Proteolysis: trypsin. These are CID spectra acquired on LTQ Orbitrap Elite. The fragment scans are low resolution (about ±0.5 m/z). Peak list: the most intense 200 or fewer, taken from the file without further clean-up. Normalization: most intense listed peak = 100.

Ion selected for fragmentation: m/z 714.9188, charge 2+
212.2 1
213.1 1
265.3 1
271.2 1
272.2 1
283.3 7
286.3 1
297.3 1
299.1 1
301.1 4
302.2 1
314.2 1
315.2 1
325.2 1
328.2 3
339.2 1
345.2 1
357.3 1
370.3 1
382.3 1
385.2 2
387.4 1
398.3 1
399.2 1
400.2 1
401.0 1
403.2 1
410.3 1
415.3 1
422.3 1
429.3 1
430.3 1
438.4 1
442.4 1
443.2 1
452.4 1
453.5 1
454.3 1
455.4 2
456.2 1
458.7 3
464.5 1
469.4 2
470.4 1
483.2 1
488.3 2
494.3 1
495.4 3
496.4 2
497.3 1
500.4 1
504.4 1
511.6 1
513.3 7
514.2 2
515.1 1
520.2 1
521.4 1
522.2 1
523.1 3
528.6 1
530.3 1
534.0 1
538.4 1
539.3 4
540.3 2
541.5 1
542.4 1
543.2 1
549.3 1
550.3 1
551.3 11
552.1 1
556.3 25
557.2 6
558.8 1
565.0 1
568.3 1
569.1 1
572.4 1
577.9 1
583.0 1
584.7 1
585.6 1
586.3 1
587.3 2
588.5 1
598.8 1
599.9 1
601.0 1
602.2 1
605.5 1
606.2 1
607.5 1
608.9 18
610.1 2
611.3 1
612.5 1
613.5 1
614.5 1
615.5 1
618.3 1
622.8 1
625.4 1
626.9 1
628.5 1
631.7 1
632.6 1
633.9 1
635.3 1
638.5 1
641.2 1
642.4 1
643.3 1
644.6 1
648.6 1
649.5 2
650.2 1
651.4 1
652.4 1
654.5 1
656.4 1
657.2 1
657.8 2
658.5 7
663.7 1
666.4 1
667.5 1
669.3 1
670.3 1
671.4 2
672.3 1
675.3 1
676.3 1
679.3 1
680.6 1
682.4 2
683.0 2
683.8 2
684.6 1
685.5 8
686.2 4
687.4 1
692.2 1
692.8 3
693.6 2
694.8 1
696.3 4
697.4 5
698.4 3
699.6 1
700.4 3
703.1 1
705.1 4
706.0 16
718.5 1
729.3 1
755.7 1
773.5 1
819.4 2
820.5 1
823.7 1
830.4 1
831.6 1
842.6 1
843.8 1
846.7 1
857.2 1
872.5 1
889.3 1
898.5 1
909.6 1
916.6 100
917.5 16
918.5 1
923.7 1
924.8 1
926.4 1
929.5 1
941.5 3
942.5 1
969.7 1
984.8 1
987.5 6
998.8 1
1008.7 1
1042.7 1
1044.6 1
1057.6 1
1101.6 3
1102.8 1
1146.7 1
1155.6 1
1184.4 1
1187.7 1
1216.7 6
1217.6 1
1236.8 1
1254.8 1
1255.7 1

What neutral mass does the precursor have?
The value is 1427.823 Da, the product of (m/z − 1.00728) and 2.

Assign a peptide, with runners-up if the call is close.
IVDGKPTMVTLVR, confident

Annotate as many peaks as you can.
328.2 -> b3, 385.2 -> b4, 458.7 -> y8^2+, 488.3 -> y4, 495.4 -> b5-H2O, 513.3 -> b5, 514.2 -> b5 isotope, 551.3 -> y10^2+, 608.9 -> y11^2+, 658.5 -> y12^2+, 700.4 -> y6-H2O, 706.0 -> precursor-H2O^2+, 819.4 -> y7, 820.5 -> y7 isotope, 916.6 -> y8, 917.5 -> y8 isotope, 941.5 -> b9, 942.5 -> b9 isotope, 1101.6 -> y10, 1216.7 -> y11, 1217.6 -> y11 isotope

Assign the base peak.
The ion y8 accounts for m/z 916.6: the last 8 residues (PTMVTLVR), charge 1+.

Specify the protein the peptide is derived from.
TetH (tetH, A4ZV25), residues 357 to 369.